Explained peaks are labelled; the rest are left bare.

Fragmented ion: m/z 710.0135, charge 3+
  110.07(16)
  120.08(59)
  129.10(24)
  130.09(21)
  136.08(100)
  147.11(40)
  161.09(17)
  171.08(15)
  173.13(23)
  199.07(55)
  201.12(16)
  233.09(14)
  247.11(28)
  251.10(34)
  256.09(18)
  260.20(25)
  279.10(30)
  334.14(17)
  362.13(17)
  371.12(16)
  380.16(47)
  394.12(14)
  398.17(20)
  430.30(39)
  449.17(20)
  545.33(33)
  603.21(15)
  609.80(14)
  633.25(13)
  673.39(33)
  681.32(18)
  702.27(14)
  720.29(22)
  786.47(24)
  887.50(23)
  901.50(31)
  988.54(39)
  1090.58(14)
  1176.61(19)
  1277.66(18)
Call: unknown
Measured neutral mass: 2127.019 Da

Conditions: The protein sample was treated with trypsin for digestion. The peptides were measured on Q Exactive.